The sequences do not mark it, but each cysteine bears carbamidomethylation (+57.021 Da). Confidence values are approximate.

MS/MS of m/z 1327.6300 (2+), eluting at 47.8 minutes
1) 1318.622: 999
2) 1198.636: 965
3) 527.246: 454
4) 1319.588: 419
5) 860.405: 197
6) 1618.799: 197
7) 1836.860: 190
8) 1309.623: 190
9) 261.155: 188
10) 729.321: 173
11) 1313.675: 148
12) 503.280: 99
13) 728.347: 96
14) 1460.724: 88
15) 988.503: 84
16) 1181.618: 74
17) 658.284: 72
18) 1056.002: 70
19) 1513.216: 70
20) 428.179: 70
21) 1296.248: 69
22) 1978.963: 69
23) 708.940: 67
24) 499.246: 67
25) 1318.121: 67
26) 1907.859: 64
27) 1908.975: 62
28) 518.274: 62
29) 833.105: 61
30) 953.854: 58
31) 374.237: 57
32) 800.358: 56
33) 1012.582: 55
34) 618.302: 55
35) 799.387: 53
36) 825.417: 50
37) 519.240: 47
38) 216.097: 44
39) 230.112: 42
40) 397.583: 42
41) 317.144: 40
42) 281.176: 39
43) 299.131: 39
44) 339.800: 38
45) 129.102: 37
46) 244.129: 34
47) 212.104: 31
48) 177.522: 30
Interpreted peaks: 129.102 (y_1-H2O), 216.097 (b_2), 230.112 (internal TQ), 244.129 (y_2-NH3), 261.155 (y_2), 299.131 (b_3-H2O), 317.144 (b_3), 374.237 (y_3), 428.179 (b_4-NH3), 503.280 (y_4), 527.246 (b_5-NH3), 618.302 (y_5), 658.284 (b_6-NH3), 729.321 (b_7-NH3), 800.358 (b_8-NH3), 860.405 (y_7), 988.503 (y_8), 1181.618 (y_10-NH3), 1198.636 (y_10), 1313.675 (y_11), 1318.121 (prec-H2O(2+)), 1318.622 (prec-NH3(2+)), 1460.724 (y_12), 1618.799 (y_14), 1836.860 (y_16), 1978.963 (y_18)
Hits:
  QSTQVMAASMSAFDPLKNQDEINK at M+1, probability 90%
Modifications: none; Elemental formula: C111H181N31O40S2; Calculated mass: 2652.2524 Da; Bonds covered: 14 of 23; Source protein: Protein TFG (TFG, Q92734); Neutral mass: 2653.245 Da (M+1 peak); Stretches of unproven order: Q1-S2, Q4-M6, S9-M10, S11-A12, P15-L16, N18-Q19, N23-K24

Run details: The sample under study is from Homo sapiens. Enzyme: trypsin. Fragment ions were generated by HCD.